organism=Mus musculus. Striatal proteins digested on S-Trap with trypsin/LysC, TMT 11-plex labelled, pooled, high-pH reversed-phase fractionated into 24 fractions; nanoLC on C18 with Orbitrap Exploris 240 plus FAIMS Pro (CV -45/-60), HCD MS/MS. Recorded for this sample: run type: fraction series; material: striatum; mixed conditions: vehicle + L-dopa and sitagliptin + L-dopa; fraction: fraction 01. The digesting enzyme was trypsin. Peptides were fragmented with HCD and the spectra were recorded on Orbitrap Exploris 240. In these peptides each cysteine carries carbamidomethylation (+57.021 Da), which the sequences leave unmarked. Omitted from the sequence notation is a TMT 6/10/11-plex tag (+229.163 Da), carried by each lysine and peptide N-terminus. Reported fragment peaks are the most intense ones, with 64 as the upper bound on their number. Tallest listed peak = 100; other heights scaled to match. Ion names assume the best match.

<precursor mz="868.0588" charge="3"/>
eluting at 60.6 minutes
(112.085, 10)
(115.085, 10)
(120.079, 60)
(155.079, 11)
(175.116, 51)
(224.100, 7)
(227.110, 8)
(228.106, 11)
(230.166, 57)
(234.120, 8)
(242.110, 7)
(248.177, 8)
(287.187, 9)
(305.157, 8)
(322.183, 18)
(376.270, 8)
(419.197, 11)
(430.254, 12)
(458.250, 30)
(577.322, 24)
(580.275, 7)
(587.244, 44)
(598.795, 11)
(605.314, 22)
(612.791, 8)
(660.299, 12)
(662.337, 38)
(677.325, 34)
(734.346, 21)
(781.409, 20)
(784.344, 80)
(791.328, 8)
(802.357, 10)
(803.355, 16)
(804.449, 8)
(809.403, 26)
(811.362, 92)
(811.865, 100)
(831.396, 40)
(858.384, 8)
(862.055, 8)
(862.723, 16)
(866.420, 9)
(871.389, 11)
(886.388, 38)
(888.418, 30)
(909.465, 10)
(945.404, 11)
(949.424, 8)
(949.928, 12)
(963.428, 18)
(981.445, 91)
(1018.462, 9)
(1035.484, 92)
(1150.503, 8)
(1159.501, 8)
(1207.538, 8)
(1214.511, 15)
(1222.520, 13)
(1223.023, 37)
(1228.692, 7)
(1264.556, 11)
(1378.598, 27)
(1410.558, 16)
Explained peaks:
112.085 R-NH3 immonium
120.079 F immonium
155.079 internal GP
175.116 y1
224.100 internal PGS-H2O
230.166 intact tag
242.110 internal PGS
287.187 b1
305.157 y2-NH3
322.183 y2
419.197 y3-NH3
430.254 a3
458.250 b3
577.322 a4
580.275 y5
605.314 b4
612.791 b10++
660.299 y6-NH3
662.337 b5
677.325 y6
734.346 y7
781.409 a6
784.344 b15++
802.357 y17-H2O++
809.403 b6
811.362 y17++
811.865 y17++ 13C
831.396 y8
862.055 parent-H2O+++
866.420 b7
871.389 y9-NH3
886.388 b17++
888.418 y9
963.428 b19++
981.445 b8
1018.462 y10-NH3
1035.484 y10
1150.503 y11
1207.538 y12
1264.556 y13
1378.598 y15
Shortlist:
- GGNFGFGDSRGGGGN[+0.9840]FGPGPGSNFR | 99%
Mods: deamidation on N15 | Share of listed intensity explained: 80% | Protein: Heterogeneous nuclear ribonucleoproteins A2/B1 (Hnrnpa2b1, O88569) | Species: Mus musculus | Measured neutral mass: 2601.155 Da